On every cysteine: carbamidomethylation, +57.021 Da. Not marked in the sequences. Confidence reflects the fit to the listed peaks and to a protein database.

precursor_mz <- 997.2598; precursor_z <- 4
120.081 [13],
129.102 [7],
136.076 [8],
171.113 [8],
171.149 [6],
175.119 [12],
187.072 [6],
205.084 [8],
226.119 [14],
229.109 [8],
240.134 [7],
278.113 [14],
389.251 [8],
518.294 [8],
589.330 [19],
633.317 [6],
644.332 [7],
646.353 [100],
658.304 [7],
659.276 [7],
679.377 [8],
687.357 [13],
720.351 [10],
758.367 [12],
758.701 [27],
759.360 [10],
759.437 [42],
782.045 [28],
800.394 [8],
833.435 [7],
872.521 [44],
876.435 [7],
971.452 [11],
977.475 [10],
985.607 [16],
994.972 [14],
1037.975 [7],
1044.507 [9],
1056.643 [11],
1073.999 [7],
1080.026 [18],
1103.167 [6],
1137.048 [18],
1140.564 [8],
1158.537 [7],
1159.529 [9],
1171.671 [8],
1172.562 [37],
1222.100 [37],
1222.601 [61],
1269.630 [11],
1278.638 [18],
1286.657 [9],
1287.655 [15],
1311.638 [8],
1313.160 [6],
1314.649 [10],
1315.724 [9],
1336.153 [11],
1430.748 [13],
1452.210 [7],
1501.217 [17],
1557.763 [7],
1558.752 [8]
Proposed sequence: no reliable match
Observed mass: 3985.010 Da

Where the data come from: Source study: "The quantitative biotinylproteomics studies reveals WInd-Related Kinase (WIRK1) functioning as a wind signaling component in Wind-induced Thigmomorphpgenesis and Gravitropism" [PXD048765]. The sample is from Arabidopsis thaliana. Arabidopsis transgenic plants expressing TurboID alone or fused to MKK1 or MKK2 were grown with biotin and estradiol, given a short wind treatment, and analysed by proximity-labeling biotinylproteomics with 15N/14N metabolic labeling. The aim was to find proteins near MKK1 and MKK2 in wind force signaling. Sample conditions: material: aerial parts; treatment: wind 4 m/s for 5 min; genotype: MKK1-TurboID transgenic. Run on Orbitrap Fusion Lumos.